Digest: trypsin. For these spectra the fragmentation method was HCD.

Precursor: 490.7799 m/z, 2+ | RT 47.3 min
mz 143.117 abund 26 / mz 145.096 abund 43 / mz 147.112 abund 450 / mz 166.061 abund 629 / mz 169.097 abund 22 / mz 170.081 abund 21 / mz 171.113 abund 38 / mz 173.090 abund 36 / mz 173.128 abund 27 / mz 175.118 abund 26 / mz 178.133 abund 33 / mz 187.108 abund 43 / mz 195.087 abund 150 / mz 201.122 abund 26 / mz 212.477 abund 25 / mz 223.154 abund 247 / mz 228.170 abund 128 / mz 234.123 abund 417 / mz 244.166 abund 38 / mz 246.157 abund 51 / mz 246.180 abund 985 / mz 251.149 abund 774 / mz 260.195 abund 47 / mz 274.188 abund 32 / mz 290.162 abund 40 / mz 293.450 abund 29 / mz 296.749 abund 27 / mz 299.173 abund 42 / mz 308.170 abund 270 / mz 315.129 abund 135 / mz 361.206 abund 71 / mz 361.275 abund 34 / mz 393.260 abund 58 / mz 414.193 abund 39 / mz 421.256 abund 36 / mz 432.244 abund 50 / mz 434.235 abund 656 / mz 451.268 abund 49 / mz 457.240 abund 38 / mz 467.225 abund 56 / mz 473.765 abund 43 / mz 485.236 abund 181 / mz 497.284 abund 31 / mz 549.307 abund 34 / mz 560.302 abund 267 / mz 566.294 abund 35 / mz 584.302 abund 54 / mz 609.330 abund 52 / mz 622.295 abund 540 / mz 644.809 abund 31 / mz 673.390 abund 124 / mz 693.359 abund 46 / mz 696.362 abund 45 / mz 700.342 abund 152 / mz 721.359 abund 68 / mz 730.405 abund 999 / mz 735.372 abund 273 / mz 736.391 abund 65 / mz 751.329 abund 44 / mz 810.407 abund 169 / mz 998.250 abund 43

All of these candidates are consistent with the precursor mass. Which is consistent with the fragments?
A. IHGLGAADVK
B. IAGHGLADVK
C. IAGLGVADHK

Pick A, IHGLGAADVK. Ion types: b and y; matched: 13 for A, 7 for B and 2 for C.

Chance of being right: 99%
Fragment assignments: 147.112 (y1), 246.180 (y2), 361.206 (y3), 432.244 (y4), 560.302 (y6), 673.390 (y7), 730.405 (y8), 434.235 (y9++), 251.149 (b2), 308.170 (b3), 421.256 (b4), 549.307 (b6), 735.372 (b8), 228.170 (y2-H2O), 290.162 (b3-H2O), 223.154 (a2), 393.260 (a4), 143.117 (internal-GL-CO), 171.113 (internal-GL), 195.087 (internal-HG), 315.129 (internal-GAAD)